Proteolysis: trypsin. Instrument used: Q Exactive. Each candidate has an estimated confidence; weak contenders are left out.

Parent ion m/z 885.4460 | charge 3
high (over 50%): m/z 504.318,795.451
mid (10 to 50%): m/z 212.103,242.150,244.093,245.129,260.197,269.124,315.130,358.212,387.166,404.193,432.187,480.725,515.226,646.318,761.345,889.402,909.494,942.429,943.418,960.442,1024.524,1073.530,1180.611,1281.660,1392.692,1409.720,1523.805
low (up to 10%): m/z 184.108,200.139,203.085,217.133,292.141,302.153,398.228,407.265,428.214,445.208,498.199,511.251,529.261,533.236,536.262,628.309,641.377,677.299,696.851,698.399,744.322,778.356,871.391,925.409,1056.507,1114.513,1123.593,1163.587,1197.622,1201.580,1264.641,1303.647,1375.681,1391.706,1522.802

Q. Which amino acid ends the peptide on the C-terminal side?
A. It is lysine (K).

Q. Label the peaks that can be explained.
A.
184.108 → int(PN-28)
212.103 → int(PN)
217.133 → int(PF-28)
242.150 → a3
244.093 → int(DQ)
245.129 → int(PF)
260.197 → y2
269.124 → int(PNG)
292.141 → int(PGH)
315.130 → int(DQA)
358.212 → int(PFI)
398.228 → y7(2+)
407.265 → y3
428.214 → int(LDQA)
432.187 → int(PNGY)
504.318 → y4
533.236 → int(PNGYT)
536.262 → int(PGHPF)
641.377 → y5
646.318 → int(PNGYTL)
696.851 → y13-17(2+)
698.399 → y6
795.451 → y7
909.494 → y8
1024.524 → y9
1114.513 → b11-18
1123.593 → y10
1163.587 → y11-17
1180.611 → y11
1264.641 → y12-17
1281.660 → y12
1391.706 → y13-18
1392.692 → y13-17
1409.720 → y13
1522.802 → y14
1523.805 → y14 13C

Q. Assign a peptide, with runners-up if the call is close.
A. ATPNGYTLDQAIQTGVDNPGHPFIK, probability 0.99

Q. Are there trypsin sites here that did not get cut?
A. It has none.

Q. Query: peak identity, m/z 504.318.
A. The peak at m/z 504.318 is assigned to y4, which represents the last 4 residues (PFIK), charge 1+.

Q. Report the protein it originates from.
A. Creatine kinase U-type, mitochondrial (ckmt1, A0A8C4DUQ3), residues 112 to 136.

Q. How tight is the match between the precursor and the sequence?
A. +1.0 ppm, based on a calculated m/z of 885.4452.